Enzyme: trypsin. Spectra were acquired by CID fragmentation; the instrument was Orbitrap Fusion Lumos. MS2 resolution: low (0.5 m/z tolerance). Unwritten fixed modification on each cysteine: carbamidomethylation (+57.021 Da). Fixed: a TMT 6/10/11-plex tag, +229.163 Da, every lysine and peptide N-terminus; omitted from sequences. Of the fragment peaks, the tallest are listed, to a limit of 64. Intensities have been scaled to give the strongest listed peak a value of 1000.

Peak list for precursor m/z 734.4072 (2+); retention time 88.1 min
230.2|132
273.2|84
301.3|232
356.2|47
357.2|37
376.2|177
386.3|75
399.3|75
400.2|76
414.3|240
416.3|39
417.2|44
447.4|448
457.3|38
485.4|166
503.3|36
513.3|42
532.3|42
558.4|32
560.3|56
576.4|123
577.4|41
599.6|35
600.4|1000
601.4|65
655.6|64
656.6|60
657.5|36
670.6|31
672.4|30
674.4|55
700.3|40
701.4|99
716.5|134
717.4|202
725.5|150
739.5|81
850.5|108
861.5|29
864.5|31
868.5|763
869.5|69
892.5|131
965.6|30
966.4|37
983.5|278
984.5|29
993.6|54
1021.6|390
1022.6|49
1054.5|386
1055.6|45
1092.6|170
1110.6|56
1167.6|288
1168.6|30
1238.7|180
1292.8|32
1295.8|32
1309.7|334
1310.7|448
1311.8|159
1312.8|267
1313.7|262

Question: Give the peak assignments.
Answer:
376.2	y1
447.4	y2
576.4	y3
739.5	y4
868.5	y5
983.5	y6
1054.5	y7
1167.6	y8
301.3	b1
414.3	b2
485.4	b3
600.4	b4
892.5	b6
1021.6	b7
1092.6	b8
558.4	y3-H2O
850.5	y5-H2O
965.6	y6-H2O
966.4	y6-NH3
273.2	a1
386.3	a2
457.3	a3
701.4	a5
864.5	a6
993.6	a7
725.5	prec-H2O²⁺
577.4	y3 M+1
601.4	b4 M+1
869.5	y5 M+1
984.5	y6 M+1
1022.6	b7 M+1
1055.6	y7 M+1
1168.6	y8 M+1

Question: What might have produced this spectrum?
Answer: ALADEYEAK
Probability: 99%

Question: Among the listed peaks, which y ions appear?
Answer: y1, y2, y3, y4, y5, y6, y7 and y8.

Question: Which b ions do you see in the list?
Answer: b1, b2, b3, b4, b6, b7 and b8.

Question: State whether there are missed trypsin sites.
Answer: No, none.

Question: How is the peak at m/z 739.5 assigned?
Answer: The m/z 739.5 peak is y4, meaning the last 4 residues (YEAK), charge 1+.